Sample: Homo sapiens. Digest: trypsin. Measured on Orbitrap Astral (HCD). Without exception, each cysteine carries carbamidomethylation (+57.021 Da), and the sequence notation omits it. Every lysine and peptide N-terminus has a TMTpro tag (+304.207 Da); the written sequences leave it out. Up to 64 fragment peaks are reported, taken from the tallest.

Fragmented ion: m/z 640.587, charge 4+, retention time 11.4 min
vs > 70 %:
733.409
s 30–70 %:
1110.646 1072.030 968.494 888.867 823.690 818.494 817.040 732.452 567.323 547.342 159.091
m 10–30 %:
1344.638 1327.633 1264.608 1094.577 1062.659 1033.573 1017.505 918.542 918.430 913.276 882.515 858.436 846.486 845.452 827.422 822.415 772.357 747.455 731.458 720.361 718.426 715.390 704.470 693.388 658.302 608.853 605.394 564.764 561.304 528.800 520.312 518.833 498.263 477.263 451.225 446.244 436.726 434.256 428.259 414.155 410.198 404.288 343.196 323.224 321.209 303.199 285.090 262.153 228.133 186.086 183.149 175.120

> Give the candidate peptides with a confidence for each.
ELEGLAGQLQAQVQDNEGLSR
Confidence: firm, 99%
Other possibilities: none found

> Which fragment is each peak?
175.120 -> y1, 262.153 -> y2, 561.304 -> y5, 918.430 -> y8, 1017.505 -> y9, 1344.638 -> y12, 434.256 -> b1, 547.342 -> b2, 733.409 -> b4, 846.486 -> b5, 772.357 -> y7-18, 564.764 -> y10-17(2+), 1327.633 -> y12-17, 720.361 -> y13-18(2+), 715.390 -> b4-18, 818.494 -> a5

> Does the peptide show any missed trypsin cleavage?
Missed sites: 0.

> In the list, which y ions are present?
y1, y2, y5, y8, y9 and y12.

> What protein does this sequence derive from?
Golgin subfamily A member 2 (GOLGA2, Q08379), residues 475 to 495.

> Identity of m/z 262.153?
m/z 262.153 is identified as y2, representing the last 2 residues (SR), charge 1+.